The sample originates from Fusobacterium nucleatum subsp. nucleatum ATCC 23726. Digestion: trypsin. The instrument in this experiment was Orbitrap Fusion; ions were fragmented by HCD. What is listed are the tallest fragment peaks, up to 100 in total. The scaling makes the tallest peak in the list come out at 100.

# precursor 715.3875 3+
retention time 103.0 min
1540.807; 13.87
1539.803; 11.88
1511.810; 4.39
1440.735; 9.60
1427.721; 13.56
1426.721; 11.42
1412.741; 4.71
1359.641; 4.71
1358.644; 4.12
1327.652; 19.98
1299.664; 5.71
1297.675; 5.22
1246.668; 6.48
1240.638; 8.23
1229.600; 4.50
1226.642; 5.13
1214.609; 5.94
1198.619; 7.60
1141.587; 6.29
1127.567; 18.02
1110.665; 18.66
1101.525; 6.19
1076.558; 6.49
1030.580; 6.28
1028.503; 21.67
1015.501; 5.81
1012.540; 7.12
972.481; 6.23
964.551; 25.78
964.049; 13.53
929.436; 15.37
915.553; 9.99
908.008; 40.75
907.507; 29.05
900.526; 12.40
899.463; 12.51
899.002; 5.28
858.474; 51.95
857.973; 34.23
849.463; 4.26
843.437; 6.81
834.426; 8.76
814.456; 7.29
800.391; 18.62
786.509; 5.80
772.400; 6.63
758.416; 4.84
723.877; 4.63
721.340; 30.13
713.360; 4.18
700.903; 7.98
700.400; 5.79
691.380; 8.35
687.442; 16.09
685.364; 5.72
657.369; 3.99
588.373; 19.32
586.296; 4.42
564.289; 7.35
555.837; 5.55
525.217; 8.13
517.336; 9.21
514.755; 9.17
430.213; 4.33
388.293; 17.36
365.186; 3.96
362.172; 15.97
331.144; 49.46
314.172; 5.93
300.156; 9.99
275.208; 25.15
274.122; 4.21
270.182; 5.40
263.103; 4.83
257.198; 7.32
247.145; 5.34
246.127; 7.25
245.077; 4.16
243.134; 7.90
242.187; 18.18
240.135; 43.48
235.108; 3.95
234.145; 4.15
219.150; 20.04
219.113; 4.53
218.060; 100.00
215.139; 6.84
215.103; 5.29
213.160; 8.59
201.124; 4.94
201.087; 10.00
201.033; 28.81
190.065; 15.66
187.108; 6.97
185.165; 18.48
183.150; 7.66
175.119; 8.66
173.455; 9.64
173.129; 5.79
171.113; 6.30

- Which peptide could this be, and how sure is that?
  {"GC(cam)LVSIDRNVDEVVAELKK": "99%"}

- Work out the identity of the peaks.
  218.06 = b2 | 858.47 = y15++ isotope | 331.14 = b3 | 908.01 = y16++ isotope | 857.97 = y15++ | 907.51 = y16++ | 964.55 = y17++ isotope | 275.21 = y2 | 588.37 = y5 | 388.29 = y3 | 687.44 = y6 | 190.07 = a2 | 964.05 = y17++ | 915.55 = y8 | 300.16 = VAE internal | 517.34 = y4 | 700.90 = y12++ isotope | 257.20 = y2-H2O | 814.46 = y14++ | 1030.58 = y9 | 314.17 = AEL internal | 1015.50 = b9 | 786.51 = y7 | 700.40 = y12++ | 270.18 = VVA internal | 1359.64 = b12 isotope | 1229.60 = b11 | 430.21 = b4 | 849.46 = y15-NH3++ | 1358.64 = b12

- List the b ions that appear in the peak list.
  b2, b3, b4, b9, b11 and b12.

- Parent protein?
  Carbamoyl phosphate synthase small chain (carA, Q8RG87), residues 129 to 147.

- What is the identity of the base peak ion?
  m/z: 218.060 | Ion: b2 | Description: the first 2 residues (GC), charge 1+